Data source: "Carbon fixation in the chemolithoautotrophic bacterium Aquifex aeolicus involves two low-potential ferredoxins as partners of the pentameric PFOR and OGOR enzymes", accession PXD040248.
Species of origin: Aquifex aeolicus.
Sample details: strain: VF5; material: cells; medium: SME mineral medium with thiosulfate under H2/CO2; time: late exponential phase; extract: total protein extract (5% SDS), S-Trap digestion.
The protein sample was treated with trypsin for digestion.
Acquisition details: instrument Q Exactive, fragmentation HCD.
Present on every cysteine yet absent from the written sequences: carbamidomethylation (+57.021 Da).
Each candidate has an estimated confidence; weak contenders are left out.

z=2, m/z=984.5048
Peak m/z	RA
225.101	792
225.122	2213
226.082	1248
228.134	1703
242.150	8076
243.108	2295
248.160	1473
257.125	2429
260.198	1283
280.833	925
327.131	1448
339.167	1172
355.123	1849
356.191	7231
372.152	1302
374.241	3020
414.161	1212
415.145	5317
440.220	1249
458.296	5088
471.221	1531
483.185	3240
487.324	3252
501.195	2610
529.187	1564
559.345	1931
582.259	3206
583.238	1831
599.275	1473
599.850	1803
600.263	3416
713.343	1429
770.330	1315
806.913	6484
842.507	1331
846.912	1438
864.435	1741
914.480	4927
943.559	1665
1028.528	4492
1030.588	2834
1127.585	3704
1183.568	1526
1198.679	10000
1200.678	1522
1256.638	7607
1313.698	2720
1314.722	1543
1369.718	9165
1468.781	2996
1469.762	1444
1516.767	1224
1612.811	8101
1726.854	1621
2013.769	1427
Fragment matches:
y2 +LK 260.198
y3 +N 374.241
y4 +L 487.324
y7 +NQI 842.507
y8 +T 943.559
y9 +S 1030.588
y11 +PA 1198.679
y11^2+ 599.850
y12 +D 1313.698
y15 +PSD 1612.811
y15^2+ 806.913
y16 +N 1726.854
b2 +IQ 242.150
b3 +N 356.191
b7 770.330
b2-NH3 225.122
b3-NH3 339.167
internal-LN 228.134
internal-QN 243.108
internal-NPSD 414.161
internal-PSDD 415.145
internal-PASTN 471.221
internal-PSDDPA 583.238
internal-PASTNQ 599.275
First choice: IQNPSDDPASTNQILNLK
Reliability: 0.99
Other contenders: n/a
Modified residues: none; Formula: C83H138N24O31; Monoisotopic mass: 1966.9960 Da; Precursor error: -0.5 ppm; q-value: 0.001; Organism: Aquifex aeolicus; Measured neutral mass: 1966.995 Da